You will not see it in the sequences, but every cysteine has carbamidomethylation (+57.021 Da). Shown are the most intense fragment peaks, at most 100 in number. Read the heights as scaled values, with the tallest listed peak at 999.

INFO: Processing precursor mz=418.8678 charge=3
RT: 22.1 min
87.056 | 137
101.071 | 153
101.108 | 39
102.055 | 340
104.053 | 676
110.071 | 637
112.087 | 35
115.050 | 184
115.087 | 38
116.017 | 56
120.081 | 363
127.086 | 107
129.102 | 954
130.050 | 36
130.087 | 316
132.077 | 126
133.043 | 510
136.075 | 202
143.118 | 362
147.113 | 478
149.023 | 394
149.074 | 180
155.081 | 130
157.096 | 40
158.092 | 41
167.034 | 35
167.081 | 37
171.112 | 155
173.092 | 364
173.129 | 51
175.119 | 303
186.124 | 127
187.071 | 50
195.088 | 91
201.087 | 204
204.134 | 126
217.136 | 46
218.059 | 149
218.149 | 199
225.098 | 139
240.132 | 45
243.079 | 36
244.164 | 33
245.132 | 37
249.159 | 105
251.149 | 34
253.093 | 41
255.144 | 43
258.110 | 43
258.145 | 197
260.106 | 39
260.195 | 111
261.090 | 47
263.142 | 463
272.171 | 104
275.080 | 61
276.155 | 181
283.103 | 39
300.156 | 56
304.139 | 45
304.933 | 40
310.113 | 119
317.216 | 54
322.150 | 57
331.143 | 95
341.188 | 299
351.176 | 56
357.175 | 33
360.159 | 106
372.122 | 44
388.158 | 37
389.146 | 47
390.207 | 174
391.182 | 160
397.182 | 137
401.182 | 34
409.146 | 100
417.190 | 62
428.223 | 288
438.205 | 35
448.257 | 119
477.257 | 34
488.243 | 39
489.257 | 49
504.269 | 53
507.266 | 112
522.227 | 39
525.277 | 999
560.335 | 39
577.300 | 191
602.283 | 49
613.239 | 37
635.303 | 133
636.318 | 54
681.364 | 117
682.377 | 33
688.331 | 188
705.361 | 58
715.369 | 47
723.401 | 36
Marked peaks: 147.113 [y1+ +K], 204.134 [y2+ +G], 341.188 [y3+ +H], 428.223 [y4+ +S], 525.277 [y5+ +P], 263.142 [y5++], 681.364 [y7+ +GV], 115.050 [b2+ +GG], 275.080 [b3+ +C], 129.102 [y1-H2O+], 130.087 [y1-NH3+], 186.124 [y2-H2O+], 507.266 [y5-H2O+], 613.239 [b7-H2O+], 87.056 [a2+], 300.156 [int GLE], 304.139 [int PSH-H2O], 322.150 [int PSH], 331.143 [int CGL], 357.175 [int GLEG], 101.108 [imm K], 102.055 [imm E], 110.071 [imm H], 133.043 [imm C(cam)]
First choice: GGCGLEGVPSHGK (prob. 0.99)
PTMs: only the fixed ones
Molecular formula: C51H83N17O18S
Calculated mass: 1253.5823 Da
Matched intensity: 44%
Backbone bonds with an ion: 8 of 12
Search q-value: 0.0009
Residues the ladder does not order: G4-E6, G7-V8

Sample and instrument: The biological material was derived from Dreissena polymorpha. The sample was digested using trypsin. Acquisition instrument: Q Exactive.